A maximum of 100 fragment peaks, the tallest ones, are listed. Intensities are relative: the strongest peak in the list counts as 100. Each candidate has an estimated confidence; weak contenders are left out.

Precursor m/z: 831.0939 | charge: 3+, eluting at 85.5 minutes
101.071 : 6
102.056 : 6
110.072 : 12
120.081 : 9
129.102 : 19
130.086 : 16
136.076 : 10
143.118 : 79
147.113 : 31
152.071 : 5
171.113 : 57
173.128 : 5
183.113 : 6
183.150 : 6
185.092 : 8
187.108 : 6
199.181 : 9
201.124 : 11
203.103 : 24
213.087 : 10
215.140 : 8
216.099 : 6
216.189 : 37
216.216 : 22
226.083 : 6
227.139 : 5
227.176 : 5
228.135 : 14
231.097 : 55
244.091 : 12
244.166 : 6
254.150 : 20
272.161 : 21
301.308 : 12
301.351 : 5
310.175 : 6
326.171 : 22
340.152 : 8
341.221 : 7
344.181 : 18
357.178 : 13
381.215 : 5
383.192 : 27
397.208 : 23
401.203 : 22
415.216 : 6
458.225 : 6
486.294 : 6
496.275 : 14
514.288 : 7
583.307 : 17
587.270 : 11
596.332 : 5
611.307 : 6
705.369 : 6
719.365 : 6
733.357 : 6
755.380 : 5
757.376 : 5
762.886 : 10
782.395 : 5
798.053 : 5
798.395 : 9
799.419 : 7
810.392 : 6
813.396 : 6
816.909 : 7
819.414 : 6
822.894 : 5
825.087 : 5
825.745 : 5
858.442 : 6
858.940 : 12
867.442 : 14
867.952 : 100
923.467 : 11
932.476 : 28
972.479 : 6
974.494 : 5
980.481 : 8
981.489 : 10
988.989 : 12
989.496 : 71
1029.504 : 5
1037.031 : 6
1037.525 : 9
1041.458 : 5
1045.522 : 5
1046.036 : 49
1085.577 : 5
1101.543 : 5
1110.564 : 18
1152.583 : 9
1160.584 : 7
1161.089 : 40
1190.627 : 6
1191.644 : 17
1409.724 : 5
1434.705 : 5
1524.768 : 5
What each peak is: none made
Match: none found

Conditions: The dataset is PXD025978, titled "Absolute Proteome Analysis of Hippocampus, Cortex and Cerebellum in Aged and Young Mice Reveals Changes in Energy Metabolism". The sample under study is from Mus musculus. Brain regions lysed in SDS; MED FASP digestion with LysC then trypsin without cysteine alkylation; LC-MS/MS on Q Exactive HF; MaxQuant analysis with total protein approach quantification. Recorded for this sample: strain: C57BL/10J; extract: SDS lysate, MED FASP LysC and trypsin digest. The proteins had been digested by trypsin. Instrument: Q Exactive HF; fragmentation: HCD.